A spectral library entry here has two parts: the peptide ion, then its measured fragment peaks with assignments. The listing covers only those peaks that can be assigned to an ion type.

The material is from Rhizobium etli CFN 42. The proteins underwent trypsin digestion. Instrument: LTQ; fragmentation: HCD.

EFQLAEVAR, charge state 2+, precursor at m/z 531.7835
mz:120.081; abundance:22; id:Imm-F
mz:157.134; abundance:2; id:int(LA-CO)
mz:158.093; abundance:2; id:y1-NH3
mz:175.120; abundance:24; id:y1
mz:185.129; abundance:2; id:int(LA)
mz:201.088; abundance:4; id:int(AE)
mz:214.155; abundance:3; id:int(QL-CO)
mz:229.131; abundance:2; id:y2-NH3
mz:242.151; abundance:3; id:int(QL)
mz:246.157; abundance:13; id:y2
mz:249.124; abundance:34; id:a2
mz:259.109; abundance:23; id:b2-H2O
mz:273.156; abundance:2; id:y5++
mz:276.135; abundance:12; id:int(FQ)
mz:277.120; abundance:6; id:b2
mz:345.226; abundance:21; id:y3
mz:384.723; abundance:20; id:y7-H2O++
mz:387.168; abundance:62; id:b3-H2O
mz:405.178; abundance:11; id:b3
mz:456.259; abundance:3; id:y4-H2O
mz:474.269; abundance:40; id:y4
mz:500.253; abundance:7; id:b4-H2O
mz:518.264; abundance:2; id:b4
mz:527.295; abundance:3; id:y5-H2O
mz:545.306; abundance:100; id:y5
mz:571.290; abundance:2; id:b5-H2O
mz:658.391; abundance:78; id:y6
mz:768.438; abundance:2; id:y7-H2O
mz:769.423; abundance:16; id:y7-NH3
mz:786.450; abundance:43; id:y7
Probability: 99%